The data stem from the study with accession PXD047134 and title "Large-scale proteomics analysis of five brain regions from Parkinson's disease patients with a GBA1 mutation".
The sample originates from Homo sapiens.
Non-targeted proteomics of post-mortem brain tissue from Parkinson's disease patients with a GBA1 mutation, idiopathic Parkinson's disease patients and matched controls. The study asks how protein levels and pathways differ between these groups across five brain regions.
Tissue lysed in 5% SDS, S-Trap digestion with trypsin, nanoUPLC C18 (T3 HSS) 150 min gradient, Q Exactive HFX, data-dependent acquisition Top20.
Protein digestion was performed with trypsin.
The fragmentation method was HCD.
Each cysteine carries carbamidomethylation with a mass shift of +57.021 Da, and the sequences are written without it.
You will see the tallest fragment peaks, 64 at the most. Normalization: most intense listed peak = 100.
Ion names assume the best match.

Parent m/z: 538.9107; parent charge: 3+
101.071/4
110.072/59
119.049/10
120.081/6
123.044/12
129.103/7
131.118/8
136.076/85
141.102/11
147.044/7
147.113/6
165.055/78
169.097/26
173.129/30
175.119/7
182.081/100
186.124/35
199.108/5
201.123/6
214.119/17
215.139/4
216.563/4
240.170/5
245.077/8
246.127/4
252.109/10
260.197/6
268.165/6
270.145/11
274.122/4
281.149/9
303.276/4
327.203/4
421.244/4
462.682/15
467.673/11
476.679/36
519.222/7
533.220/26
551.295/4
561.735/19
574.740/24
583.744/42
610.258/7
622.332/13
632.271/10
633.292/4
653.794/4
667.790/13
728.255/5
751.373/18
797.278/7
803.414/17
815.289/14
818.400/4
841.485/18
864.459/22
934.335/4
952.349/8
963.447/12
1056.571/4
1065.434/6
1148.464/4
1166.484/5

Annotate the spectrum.
* 182.081 = y1 +Y
* 281.149 = y2 +V
* 252.109 = b2 +HN
* 728.255 = b6
* 815.289 = b7 +S
* 952.349 = b8 +H
* 476.679 = b8++
* 1065.434 = b9 +L
* 533.220 = b9++
* 1166.484 = b10 +T
* 583.744 = b10++
* 632.271 = b11++ +P
* 667.790 = b12++ +A
* 797.278 = b7-H2O
* 934.335 = b8-H2O
* 467.673 = b8-H2O++
* 1148.464 = b10-H2O
* 574.740 = b10-H2O++
* 141.102 = PA-CO internal
* 169.097 = PA internal
* 199.108 = TP internal
* 215.139 = LT internal
* 268.165 = PAV internal
* 270.145 = TPA internal
* 110.072 = imm(H)
* 136.076 = imm(Y)

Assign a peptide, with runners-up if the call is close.
HNNCMASHLTPAVY
Certainty: high